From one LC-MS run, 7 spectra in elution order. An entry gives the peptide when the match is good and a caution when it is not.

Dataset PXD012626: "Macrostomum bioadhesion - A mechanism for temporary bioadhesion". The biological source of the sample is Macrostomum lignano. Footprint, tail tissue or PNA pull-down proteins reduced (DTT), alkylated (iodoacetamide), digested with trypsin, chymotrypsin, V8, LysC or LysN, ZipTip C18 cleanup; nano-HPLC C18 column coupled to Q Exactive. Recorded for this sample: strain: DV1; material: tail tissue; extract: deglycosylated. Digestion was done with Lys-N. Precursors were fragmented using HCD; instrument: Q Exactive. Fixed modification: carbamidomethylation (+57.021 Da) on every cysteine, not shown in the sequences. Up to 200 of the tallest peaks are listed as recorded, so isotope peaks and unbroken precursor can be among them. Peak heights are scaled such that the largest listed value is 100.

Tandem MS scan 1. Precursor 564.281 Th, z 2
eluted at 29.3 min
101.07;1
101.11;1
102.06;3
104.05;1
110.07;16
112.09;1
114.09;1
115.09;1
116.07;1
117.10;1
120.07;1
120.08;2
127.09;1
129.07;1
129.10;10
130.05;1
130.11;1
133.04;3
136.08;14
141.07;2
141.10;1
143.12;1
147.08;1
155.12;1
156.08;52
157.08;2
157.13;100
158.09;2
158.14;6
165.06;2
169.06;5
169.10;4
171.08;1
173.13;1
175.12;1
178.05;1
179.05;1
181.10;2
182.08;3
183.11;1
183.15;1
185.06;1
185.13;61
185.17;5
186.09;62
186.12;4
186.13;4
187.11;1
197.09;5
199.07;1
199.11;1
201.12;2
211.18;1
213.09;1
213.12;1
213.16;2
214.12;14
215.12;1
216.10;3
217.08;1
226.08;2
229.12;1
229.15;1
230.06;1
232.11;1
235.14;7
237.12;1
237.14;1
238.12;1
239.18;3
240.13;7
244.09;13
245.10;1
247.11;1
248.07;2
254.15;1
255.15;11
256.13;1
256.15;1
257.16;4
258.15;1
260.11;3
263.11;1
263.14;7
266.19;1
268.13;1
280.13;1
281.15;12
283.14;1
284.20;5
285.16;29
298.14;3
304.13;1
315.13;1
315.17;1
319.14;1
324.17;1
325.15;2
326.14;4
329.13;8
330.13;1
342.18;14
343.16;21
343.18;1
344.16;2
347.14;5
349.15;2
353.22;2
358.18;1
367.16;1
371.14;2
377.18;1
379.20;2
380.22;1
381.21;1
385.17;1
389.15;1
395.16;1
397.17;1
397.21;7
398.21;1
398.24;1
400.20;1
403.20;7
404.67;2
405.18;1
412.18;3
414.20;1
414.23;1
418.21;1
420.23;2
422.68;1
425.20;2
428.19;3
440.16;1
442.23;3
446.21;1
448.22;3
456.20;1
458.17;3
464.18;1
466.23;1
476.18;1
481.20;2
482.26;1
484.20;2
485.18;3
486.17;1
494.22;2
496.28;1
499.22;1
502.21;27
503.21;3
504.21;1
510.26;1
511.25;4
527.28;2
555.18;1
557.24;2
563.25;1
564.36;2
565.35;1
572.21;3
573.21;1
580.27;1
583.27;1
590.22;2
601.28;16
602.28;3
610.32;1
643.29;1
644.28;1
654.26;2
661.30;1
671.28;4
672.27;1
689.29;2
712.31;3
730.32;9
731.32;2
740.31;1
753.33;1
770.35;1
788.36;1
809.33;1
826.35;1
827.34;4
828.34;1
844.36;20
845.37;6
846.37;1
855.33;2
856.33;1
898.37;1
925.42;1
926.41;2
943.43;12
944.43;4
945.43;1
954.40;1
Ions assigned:
156.08  y(1)
255.15  y(2)
342.18  y(3)
502.21  y(4)
601.28  y(5)
730.32  y(6)
844.36  y(7)
422.68  y(7)++
943.43  y(8)
185.13  b(2)
284.20  b(3)
398.24  b(4)
527.28  b(5)
237.14  y(2)-H2O
324.17  y(3)-H2O
484.20  y(4)-H2O
583.27  y(5)-H2O
712.31  y(6)-H2O
826.35  y(7)-H2O
827.34  y(7)-NH3
925.42  y(8)-H2O
926.41  y(8)-NH3
266.19  b(3)-H2O
381.21  b(4)-NH3
510.26  b(5)-NH3
157.13  a(2)
169.10  internal-SV-H2O
185.17  internal-IV-CO
186.12  internal-VN-CO
187.11  internal-SV
201.12  internal-EV-CO
213.16  internal-IV
214.12  internal-VN
216.10  internal-NE-CO
226.08  internal-NE-H2O
229.12  internal-EV
230.06  internal-CS-H2O
232.11  internal-VC-CO
244.09  internal-NE
248.07  internal-CS
260.11  internal-VC
325.15  internal-VNE-H2O
329.13  internal-VCS-H2O
343.16  internal-VNE
347.14  internal-VCS
371.14  internal-EVC-H2O
389.15  internal-EVC
442.23  internal-VNEV
446.21  internal-VCSV
476.18  internal-EVCS
102.06  imm E
110.07  imm H
133.04  imm C(cam)
157.08  y(1) isotope
158.14  a(2) isotope
215.12  internal-VN isotope
245.10  internal-NE isotope
256.15  y(2) isotope
330.13  internal-VCS-H2O isotope
343.18  y(3) isotope
344.16  internal-VNE isotope
503.21  y(4) isotope
504.21  y(4) 2nd isotope
602.28  y(5) isotope
731.32  y(6) isotope
828.34  y(7)-NH3 isotope
845.37  y(7) isotope
846.37  y(7) 2nd isotope
944.43  y(8) isotope
945.43  y(8) 2nd isotope
Assignment: AIVNEVCSVH - very high

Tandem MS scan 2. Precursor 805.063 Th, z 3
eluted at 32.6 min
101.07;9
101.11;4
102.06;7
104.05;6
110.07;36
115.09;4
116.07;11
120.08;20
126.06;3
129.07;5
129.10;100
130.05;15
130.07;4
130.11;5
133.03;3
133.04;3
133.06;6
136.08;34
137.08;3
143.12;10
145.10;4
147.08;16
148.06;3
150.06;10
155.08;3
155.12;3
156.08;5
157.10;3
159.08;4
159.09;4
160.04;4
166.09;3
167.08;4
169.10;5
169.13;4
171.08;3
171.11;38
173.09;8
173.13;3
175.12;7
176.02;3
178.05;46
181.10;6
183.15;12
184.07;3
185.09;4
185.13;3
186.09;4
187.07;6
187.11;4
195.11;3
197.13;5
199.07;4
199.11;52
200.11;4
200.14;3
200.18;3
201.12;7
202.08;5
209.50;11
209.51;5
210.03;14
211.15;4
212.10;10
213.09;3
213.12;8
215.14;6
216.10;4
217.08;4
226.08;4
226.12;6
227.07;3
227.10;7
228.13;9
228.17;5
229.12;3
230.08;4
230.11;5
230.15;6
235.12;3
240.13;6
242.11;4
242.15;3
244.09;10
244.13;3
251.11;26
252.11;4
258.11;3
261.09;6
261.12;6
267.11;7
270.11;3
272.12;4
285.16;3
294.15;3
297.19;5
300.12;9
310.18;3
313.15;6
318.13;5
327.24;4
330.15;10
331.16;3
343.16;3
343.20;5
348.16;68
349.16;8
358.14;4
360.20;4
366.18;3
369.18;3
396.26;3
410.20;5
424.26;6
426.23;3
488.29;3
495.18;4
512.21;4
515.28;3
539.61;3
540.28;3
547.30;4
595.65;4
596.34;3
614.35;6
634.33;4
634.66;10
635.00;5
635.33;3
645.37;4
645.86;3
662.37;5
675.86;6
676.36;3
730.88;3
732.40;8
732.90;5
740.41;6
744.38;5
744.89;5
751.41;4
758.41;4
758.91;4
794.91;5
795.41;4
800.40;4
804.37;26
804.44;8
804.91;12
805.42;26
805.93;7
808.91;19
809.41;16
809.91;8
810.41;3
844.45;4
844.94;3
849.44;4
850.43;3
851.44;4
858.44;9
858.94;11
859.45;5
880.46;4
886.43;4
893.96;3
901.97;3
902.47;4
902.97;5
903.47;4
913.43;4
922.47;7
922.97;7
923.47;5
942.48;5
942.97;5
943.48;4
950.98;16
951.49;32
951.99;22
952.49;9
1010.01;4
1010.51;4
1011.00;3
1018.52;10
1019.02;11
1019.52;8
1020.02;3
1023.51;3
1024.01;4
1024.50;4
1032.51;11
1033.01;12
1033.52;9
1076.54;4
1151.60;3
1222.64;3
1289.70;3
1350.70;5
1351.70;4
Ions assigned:
150.06  y(1)
251.11  y(2)
348.16  y(3)
228.17  b(2)
343.20  b(3)
515.28  b(5)
614.35  b(6)
751.41  b(7)
880.46  b(8)
1151.60  b(11)
1222.64  b(12)
1350.70  b(13)
675.86  b(13)++
744.38  b(14)++
808.91  b(15)++
858.44  b(16)++
922.47  b(17)++
950.98  b(18)++
1032.51  b(19)++
330.15  y(3)-H2O
211.15  b(2)-NH3
199.11  b(4)-NH3++
596.34  b(6)-H2O
800.40  b(15)-NH3++
849.44  b(16)-H2O++
942.48  b(18)-NH3++
1023.51  b(19)-H2O++
101.11  a(1)
200.18  a(2)
285.16  internal-VQG
366.18  internal-VHE
101.07  imm Q
102.06  imm E
104.05  imm M
110.07  imm H
136.08  imm Y
137.08  imm Y isotope
252.11  y(2) isotope
349.16  y(3) isotope
676.36  b(13)++ isotope
744.89  b(14)++ isotope
809.41  b(15)++ isotope
809.91  b(15)++ 2nd isotope
810.41  b(15)++ 3rd isotope
858.94  b(16)++ isotope
859.45  b(16)++ 2nd isotope
922.97  b(17)++ isotope
923.47  b(17)++ 2nd isotope
942.97  b(18)-NH3++ isotope
943.48  b(18)-NH3++ 2nd isotope
951.49  b(18)++ isotope
951.99  b(18)++ 2nd isotope
952.49  b(18)++ 3rd isotope
1024.01  b(19)-H2O++ isotope
1033.01  b(19)++ isotope
1033.52  b(19)++ 2nd isotope
1351.70  b(13) isotope
Assignment: KVDATVHESLAAQHEVQGYPTM selected as M+2 - very high

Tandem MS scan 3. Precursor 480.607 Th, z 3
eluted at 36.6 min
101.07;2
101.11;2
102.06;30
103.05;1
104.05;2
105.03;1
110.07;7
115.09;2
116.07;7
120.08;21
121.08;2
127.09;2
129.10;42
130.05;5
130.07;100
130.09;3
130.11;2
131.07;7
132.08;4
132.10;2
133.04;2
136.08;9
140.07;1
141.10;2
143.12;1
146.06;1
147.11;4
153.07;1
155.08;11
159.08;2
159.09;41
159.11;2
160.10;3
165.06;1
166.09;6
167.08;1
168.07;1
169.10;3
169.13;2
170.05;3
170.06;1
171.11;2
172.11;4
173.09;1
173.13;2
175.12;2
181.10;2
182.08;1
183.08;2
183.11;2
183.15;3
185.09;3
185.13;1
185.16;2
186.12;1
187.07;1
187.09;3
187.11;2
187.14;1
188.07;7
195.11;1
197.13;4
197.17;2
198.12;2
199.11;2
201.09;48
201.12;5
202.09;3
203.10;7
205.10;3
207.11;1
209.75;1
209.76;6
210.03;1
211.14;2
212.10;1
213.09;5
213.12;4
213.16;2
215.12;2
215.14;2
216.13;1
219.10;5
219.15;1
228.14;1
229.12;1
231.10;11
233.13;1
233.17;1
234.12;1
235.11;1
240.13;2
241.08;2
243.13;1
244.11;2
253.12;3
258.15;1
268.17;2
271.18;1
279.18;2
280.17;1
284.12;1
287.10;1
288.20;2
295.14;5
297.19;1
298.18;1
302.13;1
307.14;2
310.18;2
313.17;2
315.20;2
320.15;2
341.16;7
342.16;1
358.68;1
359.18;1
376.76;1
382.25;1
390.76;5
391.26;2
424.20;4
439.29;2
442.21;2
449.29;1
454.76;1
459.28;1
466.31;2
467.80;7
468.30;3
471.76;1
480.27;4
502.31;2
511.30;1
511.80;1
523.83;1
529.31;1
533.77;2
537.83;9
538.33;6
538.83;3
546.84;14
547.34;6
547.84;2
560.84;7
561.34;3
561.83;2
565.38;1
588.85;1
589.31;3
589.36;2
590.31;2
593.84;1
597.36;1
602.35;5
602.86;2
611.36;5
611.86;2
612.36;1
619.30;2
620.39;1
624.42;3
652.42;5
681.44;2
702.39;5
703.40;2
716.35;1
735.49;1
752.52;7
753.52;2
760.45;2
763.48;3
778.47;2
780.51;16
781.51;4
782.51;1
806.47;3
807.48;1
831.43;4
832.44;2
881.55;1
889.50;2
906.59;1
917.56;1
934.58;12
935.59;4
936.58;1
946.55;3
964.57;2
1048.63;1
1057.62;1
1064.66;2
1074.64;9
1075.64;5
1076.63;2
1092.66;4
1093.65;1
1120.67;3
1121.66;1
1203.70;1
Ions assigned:
219.10  y(2)
320.15  y(3)
216.13  b(2)
315.20  b(3)
681.44  b(6)
780.51  b(7)
390.76  b(7)++
439.29  b(8)++
934.58  b(9)
467.80  b(9)++
1120.67  b(10)
560.84  b(10)++
611.36  b(11)++
201.09  y(2)-H2O
302.13  y(3)-H2O
198.12  b(2)-H2O
199.11  b(2)-NH3
297.19  b(3)-H2O
298.18  b(3)-NH3
763.48  b(7)-NH3
382.25  b(7)-NH3++
917.56  b(9)-NH3
459.28  b(9)-NH3++
1203.70  b(11)-H2O
602.35  b(11)-H2O++
101.11  a(1)
752.52  a(7)
906.59  a(9)
1092.66  a(10)
341.16  internal-PGW
442.21  internal-PGWT
466.31  internal-VPRL
620.39  internal-PRLVPG
102.06  imm E
159.09  imm W
160.10  imm W isotope
202.09  y(2)-H2O isotope
342.16  internal-PGW isotope
391.26  b(7)++ isotope
468.30  b(9)++ isotope
561.34  b(10)++ isotope
602.86  b(11)-H2O++ isotope
611.86  b(11)++ isotope
612.36  b(11)++ 2nd isotope
753.52  a(7) isotope
781.51  b(7) isotope
782.51  b(7) 2nd isotope
935.59  b(9) isotope
936.58  b(9) 2nd isotope
1121.66  b(10) isotope
Assignment: KSVPRLVPGWTEA - very high

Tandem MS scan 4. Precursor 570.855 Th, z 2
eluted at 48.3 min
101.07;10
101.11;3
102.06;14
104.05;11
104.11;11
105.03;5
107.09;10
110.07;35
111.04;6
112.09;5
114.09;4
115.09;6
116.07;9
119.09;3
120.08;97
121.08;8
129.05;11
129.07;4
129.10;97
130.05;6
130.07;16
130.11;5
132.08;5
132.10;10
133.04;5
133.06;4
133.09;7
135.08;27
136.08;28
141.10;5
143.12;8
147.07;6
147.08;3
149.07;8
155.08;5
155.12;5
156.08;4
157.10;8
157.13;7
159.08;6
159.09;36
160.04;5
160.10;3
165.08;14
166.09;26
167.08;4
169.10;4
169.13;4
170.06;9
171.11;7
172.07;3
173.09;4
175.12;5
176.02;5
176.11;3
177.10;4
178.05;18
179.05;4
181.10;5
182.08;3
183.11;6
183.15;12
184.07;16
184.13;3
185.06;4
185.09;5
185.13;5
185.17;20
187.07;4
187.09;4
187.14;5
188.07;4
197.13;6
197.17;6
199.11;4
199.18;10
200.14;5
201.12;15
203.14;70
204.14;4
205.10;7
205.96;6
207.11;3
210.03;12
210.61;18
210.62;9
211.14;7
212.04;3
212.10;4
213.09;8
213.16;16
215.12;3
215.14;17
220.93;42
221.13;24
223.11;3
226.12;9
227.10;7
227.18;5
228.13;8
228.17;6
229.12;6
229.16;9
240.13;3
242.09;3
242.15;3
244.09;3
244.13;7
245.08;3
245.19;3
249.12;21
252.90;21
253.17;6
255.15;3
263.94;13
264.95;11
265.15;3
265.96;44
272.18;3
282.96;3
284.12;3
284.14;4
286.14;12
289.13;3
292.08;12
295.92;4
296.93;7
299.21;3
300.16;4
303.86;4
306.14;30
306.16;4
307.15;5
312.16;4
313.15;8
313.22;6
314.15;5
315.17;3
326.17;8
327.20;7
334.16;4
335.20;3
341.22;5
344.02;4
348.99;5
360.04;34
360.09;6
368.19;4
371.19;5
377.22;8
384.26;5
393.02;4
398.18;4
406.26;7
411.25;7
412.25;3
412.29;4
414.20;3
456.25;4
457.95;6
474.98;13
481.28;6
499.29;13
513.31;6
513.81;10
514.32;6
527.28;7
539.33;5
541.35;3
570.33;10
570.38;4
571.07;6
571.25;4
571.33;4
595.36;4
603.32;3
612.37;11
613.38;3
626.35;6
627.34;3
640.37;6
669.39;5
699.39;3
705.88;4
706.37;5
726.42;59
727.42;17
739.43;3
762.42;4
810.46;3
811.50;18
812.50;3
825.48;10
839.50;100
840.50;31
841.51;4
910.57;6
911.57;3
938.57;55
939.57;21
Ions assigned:
203.14  y(2)
200.14  b(2)
313.22  b(3)
384.26  b(4)
499.29  b(5)
612.37  b(6)
669.39  b(7)
335.20  b(7)++
726.42  b(8)
839.50  b(9)
938.57  b(10)
185.13  y(2)-H2O
739.43  y(8)-H2O
183.11  b(2)-NH3
481.28  b(5)-H2O
411.25  b(9)-H2O++
101.11  a(1)
811.50  a(9)
910.57  a(10)
228.13  internal-IGG
286.14  internal-DIG
300.16  internal-LAD
327.20  internal-GGIV
341.22  internal-IGGI
371.19  internal-ALAD
204.14  y(2) isotope
613.38  b(6) isotope
727.42  b(8) isotope
812.50  a(9) isotope
840.50  b(9) isotope
841.51  b(9) 2nd isotope
911.57  a(10) isotope
939.57  b(10) isotope
Assignment: KALADIGGIVLA - very high

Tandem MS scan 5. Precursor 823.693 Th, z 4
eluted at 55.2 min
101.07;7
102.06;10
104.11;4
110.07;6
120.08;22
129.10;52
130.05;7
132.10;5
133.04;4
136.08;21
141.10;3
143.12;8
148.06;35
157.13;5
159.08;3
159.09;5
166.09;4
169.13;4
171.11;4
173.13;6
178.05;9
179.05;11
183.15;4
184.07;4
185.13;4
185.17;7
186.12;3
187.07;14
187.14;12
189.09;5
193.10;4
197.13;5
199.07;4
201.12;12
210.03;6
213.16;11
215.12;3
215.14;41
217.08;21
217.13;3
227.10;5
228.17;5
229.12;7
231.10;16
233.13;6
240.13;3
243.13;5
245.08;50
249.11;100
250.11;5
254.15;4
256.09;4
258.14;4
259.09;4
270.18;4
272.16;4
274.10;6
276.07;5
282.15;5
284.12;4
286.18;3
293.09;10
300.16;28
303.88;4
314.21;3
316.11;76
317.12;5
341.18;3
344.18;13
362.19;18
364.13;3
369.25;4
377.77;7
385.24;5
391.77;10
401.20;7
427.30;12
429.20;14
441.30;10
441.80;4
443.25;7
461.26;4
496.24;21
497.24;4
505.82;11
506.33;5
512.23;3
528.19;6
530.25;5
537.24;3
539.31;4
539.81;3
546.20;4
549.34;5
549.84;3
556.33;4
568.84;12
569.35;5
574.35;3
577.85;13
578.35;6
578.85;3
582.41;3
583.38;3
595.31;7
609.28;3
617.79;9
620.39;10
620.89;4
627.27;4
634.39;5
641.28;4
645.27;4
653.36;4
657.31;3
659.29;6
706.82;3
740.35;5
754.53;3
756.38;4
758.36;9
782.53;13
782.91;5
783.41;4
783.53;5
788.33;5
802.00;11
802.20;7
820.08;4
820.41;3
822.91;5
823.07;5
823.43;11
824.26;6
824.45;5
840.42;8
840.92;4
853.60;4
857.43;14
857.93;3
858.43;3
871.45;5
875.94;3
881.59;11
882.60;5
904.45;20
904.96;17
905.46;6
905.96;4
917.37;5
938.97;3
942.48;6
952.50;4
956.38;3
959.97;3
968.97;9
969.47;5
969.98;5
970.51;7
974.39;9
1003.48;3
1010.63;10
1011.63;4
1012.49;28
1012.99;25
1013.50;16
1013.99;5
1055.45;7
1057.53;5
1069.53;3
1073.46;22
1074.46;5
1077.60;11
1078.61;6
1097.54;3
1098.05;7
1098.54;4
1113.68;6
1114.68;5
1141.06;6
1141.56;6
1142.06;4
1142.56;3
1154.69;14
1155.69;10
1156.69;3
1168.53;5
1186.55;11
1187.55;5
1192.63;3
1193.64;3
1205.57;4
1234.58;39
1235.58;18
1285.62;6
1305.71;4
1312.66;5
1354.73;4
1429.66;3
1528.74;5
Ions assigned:
148.06  y(1)
496.24  y(4)
595.31  y(5)
1077.60  y(10)
539.31  y(10)++
1192.63  y(11)
1305.71  y(12)
653.36  y(12)++
782.91  y(14)++
840.42  y(15)++
875.94  y(16)++
904.45  y(17)++
968.97  y(18)++
1012.49  y(19)++
1097.54  y(21)++
1141.06  y(22)++
582.41  b(5)
782.53  b(7)
391.77  b(7)++
881.59  b(8)
441.30  b(8)++
1010.63  b(9)
505.82  b(9)++
549.34  b(10)++
1154.69  b(11)
577.85  b(11)++
634.39  b(12)++
130.05  y(1)-H2O
959.97  y(18)-H2O++
1003.48  y(19)-H2O++
568.84  b(11)-H2O++
754.53  a(7)
853.60  a(8)
240.13  internal-SGI-H2O
256.09  internal-ESG-H2O
258.14  internal-SGI
270.18  internal-GLV
274.10  internal-ESG
314.21  internal-ILS
369.25  internal-GLVV
102.06  imm E
133.04  imm C(cam)
136.08  imm Y
441.80  b(8)++ isotope
497.24  y(4) isotope
506.33  b(9)++ isotope
539.81  y(10)++ isotope
549.84  b(10)++ isotope
569.35  b(11)-H2O++ isotope
578.35  b(11)++ isotope
578.85  b(11)++ 2nd isotope
783.41  y(14)++ isotope
783.53  b(7) isotope
840.92  y(15)++ isotope
882.60  b(8) isotope
904.96  y(17)++ isotope
905.46  y(17)++ 2nd isotope
905.96  y(17)++ 3rd isotope
1011.63  b(9) isotope
1012.99  y(19)++ isotope
1013.50  y(19)++ 2nd isotope
1013.99  y(19)++ 3rd isotope
1078.61  y(10) isotope
1098.05  y(21)++ isotope
1098.54  y(21)++ 2nd isotope
1141.56  y(22)++ isotope
1142.06  y(22)++ 2nd isotope
1142.56  y(22)++ 3rd isotope
1155.69  b(11) isotope
1156.69  b(11) 2nd isotope
1193.64  y(11) isotope
Assignment: KARILSLVESGISEGADCVLDGRGLVVKGYE selected as M+1 - high

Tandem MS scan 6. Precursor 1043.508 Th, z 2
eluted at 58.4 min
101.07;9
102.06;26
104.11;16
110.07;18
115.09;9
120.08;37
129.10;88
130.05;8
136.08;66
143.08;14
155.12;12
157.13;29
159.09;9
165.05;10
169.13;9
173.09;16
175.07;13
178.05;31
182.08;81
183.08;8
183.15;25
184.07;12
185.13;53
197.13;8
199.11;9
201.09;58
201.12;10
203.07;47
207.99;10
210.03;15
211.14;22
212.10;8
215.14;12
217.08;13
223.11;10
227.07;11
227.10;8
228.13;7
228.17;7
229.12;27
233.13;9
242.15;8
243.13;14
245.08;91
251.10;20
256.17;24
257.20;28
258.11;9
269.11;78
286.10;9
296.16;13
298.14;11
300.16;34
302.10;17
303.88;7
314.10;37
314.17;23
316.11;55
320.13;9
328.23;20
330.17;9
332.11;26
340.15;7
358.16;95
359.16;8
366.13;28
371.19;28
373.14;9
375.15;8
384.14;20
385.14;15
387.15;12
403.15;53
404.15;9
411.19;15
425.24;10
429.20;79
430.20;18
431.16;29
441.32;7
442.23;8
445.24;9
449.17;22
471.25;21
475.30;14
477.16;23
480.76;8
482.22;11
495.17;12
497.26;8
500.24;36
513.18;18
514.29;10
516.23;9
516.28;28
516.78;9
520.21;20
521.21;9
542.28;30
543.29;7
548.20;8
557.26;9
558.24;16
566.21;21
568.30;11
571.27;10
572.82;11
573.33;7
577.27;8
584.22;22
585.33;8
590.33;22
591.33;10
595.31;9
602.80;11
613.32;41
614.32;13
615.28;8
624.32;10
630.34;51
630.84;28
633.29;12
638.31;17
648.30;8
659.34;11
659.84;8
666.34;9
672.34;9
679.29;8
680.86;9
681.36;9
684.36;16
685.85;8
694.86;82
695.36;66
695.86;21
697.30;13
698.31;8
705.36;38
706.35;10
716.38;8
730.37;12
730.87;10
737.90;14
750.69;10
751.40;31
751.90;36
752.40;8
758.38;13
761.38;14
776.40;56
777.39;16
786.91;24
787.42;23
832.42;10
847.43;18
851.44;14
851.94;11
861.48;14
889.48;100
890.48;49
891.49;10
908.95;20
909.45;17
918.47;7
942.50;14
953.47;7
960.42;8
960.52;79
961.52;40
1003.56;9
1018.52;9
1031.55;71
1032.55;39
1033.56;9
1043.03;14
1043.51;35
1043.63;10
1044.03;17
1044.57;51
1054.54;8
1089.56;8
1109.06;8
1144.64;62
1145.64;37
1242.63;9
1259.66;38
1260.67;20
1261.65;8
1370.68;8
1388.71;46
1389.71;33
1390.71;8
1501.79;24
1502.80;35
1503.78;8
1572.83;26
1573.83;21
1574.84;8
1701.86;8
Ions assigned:
182.08  y(1)
269.11  y(2)
384.14  y(3)
513.18  y(4)
584.22  y(5)
697.30  y(6)
257.20  b(2)
328.23  b(3)
475.30  b(4)
590.33  b(5)
705.36  b(6)
776.40  b(7)
889.48  b(8)
960.52  b(9)
480.76  b(9)++
1031.55  b(10)
516.28  b(10)++
1144.64  b(11)
572.82  b(11)++
1259.66  b(12)
630.34  b(12)++
1388.71  b(13)
694.86  b(13)++
1501.79  b(14)
751.40  b(14)++
1572.83  b(15)
786.91  b(15)++
1701.86  b(16)
851.44  b(16)++
908.95  b(17)++
251.10  y(2)-H2O
366.13  y(3)-H2O
495.17  y(4)-H2O
566.21  y(5)-H2O
679.29  y(6)-H2O
758.38  b(7)-H2O
942.50  b(9)-H2O
1242.63  b(12)-NH3
685.85  b(13)-H2O++
1003.56  a(10)
115.09  internal-AA-CO
143.08  internal-AA
157.13  internal-AI-CO
173.09  internal-AE-CO
175.07  internal-DS-CO
185.13  internal-AI
201.09  internal-AE
201.12  internal-LD-CO
203.07  internal-DS
215.14  internal-EL-CO
217.08  internal-DE-CO
227.07  internal-DE-H2O
229.12  internal-LD
243.13  internal-EL
245.08  internal-DE
256.17  internal-AIA
296.16  internal-ELA-H2O
300.16  internal-DAI
302.10  internal-DDA
314.10  internal-EDS-H2O
314.17  internal-ELA
316.11  internal-AED
332.11  internal-EDS
340.15  internal-LDE-H2O
358.16  internal-LDE
371.19  internal-DAIA
403.15  internal-AEDS
429.20  internal-ALDE
449.17  internal-AFDD
471.25  internal-LDEL
102.06  imm E
120.08  imm F
136.08  imm Y
183.08  y(1) isotope
359.16  internal-LDE isotope
404.15  internal-AEDS isotope
430.20  internal-ALDE isotope
516.78  b(10)++ isotope
573.33  b(11)++ isotope
591.33  b(5) isotope
630.84  b(12)++ isotope
695.36  b(13)++ isotope
695.86  b(13)++ 2nd isotope
751.90  b(14)++ isotope
752.40  b(14)++ 2nd isotope
777.39  b(7) isotope
787.42  b(15)++ isotope
851.94  b(16)++ isotope
890.48  b(8) isotope
891.49  b(8) 2nd isotope
909.45  b(17)++ isotope
961.52  b(9) isotope
1032.55  b(10) isotope
1033.56  b(10) 2nd isotope
1145.64  b(11) isotope
1260.67  b(12) isotope
1389.71  b(13) isotope
1390.71  b(13) 2nd isotope
1502.80  b(14) isotope
1573.83  b(15) isotope
1574.84  b(15) 2nd isotope
Assignment: KKAFDDAIAALDELAEDSY selected as M+1 - very high

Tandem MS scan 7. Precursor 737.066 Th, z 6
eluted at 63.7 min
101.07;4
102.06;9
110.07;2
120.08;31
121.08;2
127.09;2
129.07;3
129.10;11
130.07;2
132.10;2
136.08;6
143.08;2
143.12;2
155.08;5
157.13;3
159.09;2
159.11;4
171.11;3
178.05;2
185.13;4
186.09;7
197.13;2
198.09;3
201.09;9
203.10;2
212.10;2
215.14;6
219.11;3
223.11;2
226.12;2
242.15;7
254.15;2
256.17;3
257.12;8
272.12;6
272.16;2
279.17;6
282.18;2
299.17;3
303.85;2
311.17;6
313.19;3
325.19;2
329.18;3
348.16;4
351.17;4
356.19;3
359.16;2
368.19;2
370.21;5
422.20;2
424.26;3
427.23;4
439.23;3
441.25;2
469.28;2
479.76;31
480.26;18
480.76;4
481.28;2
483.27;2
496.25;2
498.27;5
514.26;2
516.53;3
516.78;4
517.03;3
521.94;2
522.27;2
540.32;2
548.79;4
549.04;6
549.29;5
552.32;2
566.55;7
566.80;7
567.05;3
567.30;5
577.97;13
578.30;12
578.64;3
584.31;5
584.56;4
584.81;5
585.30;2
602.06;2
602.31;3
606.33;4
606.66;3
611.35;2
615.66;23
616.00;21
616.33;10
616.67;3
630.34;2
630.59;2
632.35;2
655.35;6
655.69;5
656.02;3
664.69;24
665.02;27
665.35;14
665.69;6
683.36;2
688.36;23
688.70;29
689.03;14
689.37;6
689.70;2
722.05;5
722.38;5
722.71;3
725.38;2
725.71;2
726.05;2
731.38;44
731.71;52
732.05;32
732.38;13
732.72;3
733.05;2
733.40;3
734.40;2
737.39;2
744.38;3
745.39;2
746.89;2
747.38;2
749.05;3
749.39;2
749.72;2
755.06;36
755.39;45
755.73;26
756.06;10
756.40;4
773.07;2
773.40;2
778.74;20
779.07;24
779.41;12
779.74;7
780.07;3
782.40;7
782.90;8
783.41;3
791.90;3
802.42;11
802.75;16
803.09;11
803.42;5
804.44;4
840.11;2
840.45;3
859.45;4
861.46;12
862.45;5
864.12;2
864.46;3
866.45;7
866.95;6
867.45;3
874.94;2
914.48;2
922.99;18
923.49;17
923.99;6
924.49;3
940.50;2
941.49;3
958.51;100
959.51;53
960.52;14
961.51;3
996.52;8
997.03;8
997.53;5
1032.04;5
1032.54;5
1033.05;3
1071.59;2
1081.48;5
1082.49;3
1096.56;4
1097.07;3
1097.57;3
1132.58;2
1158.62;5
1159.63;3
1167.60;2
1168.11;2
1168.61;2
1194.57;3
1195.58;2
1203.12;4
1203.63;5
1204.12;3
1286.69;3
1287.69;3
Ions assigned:
279.17  y(2)
630.34  y(10)++
866.45  y(14)++
577.97  y(14)+++
1071.59  y(18)++
859.45  b(7)
958.51  b(8)
479.76  b(8)++
940.50  b(8)-H2O
941.49  b(8)-NH3
282.18  internal-IAP
101.07  imm Q
102.06  imm E
110.07  imm H
120.08  imm F
136.08  imm Y
121.08  imm F isotope
480.26  b(8)++ isotope
480.76  b(8)++ 2nd isotope
578.30  y(14)+++ isotope
578.64  y(14)+++ 2nd isotope
866.95  y(14)++ isotope
867.45  y(14)++ 2nd isotope
959.51  b(8) isotope
960.52  b(8) 2nd isotope
Assignment: KSLECQLVDFLARGRCRIAPLLSPIVYKDEVHLMQLF selected as M+2 - low; alternatively KSLECQLVDFLARGRCRIAPLLSPIVYKDEVHLMQ[+0.9840]LF selected as M+1 - very low
The 1 Da shift has two readings: isotope or deamidation.